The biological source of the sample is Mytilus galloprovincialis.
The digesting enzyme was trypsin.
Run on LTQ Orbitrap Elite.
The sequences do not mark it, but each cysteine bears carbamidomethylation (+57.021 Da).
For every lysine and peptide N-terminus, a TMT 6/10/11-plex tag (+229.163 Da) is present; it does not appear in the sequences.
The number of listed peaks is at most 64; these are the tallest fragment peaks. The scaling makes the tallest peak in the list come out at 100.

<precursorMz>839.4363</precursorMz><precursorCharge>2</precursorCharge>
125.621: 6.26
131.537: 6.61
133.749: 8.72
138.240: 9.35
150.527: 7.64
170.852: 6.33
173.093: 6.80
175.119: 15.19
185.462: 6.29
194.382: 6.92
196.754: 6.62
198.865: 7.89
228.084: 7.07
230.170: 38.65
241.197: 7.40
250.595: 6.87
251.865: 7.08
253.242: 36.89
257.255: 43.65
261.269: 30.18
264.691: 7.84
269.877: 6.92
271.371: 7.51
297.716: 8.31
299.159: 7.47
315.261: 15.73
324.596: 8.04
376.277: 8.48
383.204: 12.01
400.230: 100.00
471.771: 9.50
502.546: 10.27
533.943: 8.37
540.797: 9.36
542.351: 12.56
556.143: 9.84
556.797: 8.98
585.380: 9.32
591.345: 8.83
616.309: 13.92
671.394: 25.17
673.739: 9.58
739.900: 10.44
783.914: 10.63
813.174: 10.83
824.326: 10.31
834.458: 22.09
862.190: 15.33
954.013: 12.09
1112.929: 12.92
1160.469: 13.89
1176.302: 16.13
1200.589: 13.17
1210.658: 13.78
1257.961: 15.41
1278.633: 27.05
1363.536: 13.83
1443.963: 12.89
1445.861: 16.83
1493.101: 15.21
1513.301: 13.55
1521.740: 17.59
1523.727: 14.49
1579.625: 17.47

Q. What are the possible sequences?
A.
#1 LAQEYIDTDPAGR [confident, 99%]

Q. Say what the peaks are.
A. [(175.119, "y1"), (400.230, "y4"), (616.309, "y6"), (542.351, "b3"), (671.394, "b4"), (834.458, "b5"), (1278.633, "b9"), (383.204, "y4-NH3"), (315.261, "a1"), (230.170, "intact tag")]

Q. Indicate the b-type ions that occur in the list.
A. b3, b4, b5 and b9.

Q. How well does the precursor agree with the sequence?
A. Theory gives m/z 839.4359; the error is then +0.5 ppm.